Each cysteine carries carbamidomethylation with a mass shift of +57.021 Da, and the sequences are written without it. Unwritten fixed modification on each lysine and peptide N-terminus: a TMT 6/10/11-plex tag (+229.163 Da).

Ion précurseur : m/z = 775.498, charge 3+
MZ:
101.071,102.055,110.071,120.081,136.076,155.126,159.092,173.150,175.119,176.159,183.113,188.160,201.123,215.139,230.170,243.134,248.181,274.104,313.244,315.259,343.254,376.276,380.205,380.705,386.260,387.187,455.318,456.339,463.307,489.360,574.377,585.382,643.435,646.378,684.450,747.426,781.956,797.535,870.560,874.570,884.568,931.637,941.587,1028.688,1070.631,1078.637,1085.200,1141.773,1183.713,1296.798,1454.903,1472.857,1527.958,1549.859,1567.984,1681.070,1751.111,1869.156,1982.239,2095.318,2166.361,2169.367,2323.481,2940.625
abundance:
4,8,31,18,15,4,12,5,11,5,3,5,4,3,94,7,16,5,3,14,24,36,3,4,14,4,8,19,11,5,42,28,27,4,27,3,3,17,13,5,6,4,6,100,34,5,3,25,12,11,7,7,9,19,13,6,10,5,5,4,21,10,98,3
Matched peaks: {"imm(E)": 102.055, "int(LS-H2O)": 183.113, "int(LS)": 201.123, "int(LE-CO)": 215.139, "intact tag": 230.170, "int(LE)": 243.134, "int(SGE)": 274.104, "a1": 315.259, "b1": 343.254, "y1": 376.276, "int(LSGE)": 387.187, "int(PK)": 455.318, "b2": 456.339, "y3": 574.377, "b3": 585.382, "b4": 684.450, "b5": 797.535, "y12++": 870.560, "b6": 884.568, "y4": 931.637, "b7": 941.587, "y5": 1028.688, "b8": 1070.631, "y6": 1141.773, "b9": 1183.713, "b10": 1296.798, "y10": 1527.958, "b12": 1751.111, "y13": 1869.156, "y14": 1982.239}
Peptide: LLEVLSGEILPKPTK [near certain, 99%]
PTMs: only the fixed ones
Calculated mass: 2323.4699 Da
Intensity explained: 59%
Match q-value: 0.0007
Protein match: Spectrin beta chain, non-erythrocytic 2 (SPTBN2, O15020)
Position in protein: 94-108

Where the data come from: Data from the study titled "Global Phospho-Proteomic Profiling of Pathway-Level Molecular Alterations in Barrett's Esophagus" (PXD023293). The sample was taken from Homo sapiens. Experimental condition: material: esophageal biopsy; multiplexed: Barrett's esophagus, paired adjacent normal and non-Barrett's control biopsies. The enzyme used for digestion was trypsin. The instrument in this experiment was Q Exactive HF-X. Peaks come from MaxQuant's processed lists, in which most multiply charged fragments are given as 1+.